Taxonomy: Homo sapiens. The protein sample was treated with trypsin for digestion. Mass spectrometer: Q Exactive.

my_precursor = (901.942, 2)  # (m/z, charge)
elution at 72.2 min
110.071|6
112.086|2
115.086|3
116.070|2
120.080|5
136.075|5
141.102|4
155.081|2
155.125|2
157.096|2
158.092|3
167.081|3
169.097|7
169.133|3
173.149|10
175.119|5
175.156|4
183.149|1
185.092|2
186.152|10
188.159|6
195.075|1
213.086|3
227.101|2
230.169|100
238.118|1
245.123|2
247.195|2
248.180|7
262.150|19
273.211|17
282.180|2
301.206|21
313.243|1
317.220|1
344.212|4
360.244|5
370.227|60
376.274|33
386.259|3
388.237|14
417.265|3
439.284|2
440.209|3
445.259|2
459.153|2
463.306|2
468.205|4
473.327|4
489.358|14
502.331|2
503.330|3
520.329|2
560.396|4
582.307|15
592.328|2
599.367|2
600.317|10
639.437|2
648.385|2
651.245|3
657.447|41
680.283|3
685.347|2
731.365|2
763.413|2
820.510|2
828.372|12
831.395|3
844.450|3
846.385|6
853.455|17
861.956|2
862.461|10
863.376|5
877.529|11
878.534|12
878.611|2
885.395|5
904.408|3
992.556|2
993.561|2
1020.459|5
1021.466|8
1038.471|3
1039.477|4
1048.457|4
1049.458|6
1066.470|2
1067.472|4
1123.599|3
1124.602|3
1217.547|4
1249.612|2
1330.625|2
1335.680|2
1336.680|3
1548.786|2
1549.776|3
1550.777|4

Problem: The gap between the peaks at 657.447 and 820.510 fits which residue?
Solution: A residue mass of 163.063, that of tyrosine (Y), matches the observed gap of 163.063.

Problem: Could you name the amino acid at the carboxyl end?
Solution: K = lysine.

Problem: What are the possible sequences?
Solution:
#1 [TMT6plex]-AS[Phospho]PDMDGYPALK[TMT6plex]: almost certain

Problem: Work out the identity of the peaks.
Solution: 136.08 is Y immonium, 230.17 is tag ion, 273.21 is a1, 282.18 is int(PAL), 301.21 is b1, 370.23 is b2-H3PO4, 376.27 is y1, 440.21 is a2, 459.15 is int(PDMD), 468.21 is b2, 489.36 is y2, 560.40 is y3, 582.31 is b4-H3PO4, 639.44 is y4-H2O, 657.45 is y4, 680.28 is b4, 820.51 is y5, 828.37 is b6-H3PO4, 877.53 is y6, 878.53 is y6 13C, 885.40 is b7-H3PO4, 992.56 is y7, 993.56 is y7 13C, 1048.46 is b8-H3PO4, 1123.60 is y8, 1124.60 is y8 13C, 1335.68 is y10

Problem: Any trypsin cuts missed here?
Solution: There are none.

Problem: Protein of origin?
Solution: Protein KIBRA (WWC1, Q8IX03), residues 875 to 886.

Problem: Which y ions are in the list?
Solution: y1, y2, y3, y4, y5, y6, y7, y8 and y10.